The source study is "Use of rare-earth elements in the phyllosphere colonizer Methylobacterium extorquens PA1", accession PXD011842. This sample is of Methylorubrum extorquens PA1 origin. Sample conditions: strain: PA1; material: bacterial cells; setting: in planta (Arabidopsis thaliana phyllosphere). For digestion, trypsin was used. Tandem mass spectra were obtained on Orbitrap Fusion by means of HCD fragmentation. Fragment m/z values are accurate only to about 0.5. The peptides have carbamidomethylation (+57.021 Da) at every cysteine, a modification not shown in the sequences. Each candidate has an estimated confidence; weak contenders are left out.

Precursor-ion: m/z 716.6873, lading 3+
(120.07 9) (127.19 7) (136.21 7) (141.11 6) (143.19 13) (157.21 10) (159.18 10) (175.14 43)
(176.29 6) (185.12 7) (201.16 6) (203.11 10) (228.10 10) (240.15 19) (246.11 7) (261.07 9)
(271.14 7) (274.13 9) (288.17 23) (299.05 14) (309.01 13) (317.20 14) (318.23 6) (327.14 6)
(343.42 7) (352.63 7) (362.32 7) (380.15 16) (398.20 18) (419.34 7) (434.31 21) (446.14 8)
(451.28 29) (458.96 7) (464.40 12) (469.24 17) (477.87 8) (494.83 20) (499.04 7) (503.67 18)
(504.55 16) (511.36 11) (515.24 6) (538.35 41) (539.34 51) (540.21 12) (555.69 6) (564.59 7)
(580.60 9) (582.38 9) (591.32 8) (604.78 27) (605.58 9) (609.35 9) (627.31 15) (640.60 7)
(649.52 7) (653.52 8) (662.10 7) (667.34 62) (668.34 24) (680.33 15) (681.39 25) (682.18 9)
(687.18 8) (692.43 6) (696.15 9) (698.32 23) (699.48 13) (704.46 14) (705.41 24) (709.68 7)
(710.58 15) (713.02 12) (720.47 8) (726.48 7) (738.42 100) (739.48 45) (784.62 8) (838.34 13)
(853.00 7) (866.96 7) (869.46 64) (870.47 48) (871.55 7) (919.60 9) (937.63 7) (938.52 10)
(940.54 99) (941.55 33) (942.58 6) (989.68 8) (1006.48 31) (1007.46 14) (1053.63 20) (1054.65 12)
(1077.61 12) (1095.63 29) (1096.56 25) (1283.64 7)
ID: TGSAFYAPAASAIAMAESYLR, probability 0.99
PTMs: none; Chemical formula: C96H146N24O30S; Error: +2.0 ppm; Explained intensity: 60%; Neutral mass: 2147.040 Da; Order not fixed by the main ion series: T1-G2, P8-A10, S11-A12
What each peak is: 175.14 (y1), 288.17 (y2), 451.28 (y3), 538.35 (y4), 667.34 (y5), 738.42 (y6), 869.46 (y7), 940.54 (y8), 1053.63 (y9), 159.18 (b2), 246.11 (b3), 317.20 (b4), 464.40 (b5), 627.31 (b6), 698.32 (b7), 937.63 (b10), 469.24 (b10^2+), 1095.63 (b12), 604.78 (b13^2+), 640.60 (b14^2+), 271.14 (y2-17), 434.31 (y3-17), 720.47 (y6-18), 141.11 (b2-18), 228.10 (b3-18), 446.14 (b5-18), 609.35 (b6-18), 680.33 (b7-18), 1006.48 (b11-18), 539.34 (b12-18^2+), 120.07 (imm(F)), 136.21 (imm(Y)), 668.34 (y5 isotope), 699.48 (b7 isotope), 739.48 (y6 isotope), 941.55 (y8 isotope), 1007.46 (b11-18 isotope), 1054.65 (y9 isotope), 1096.56 (b12 isotope)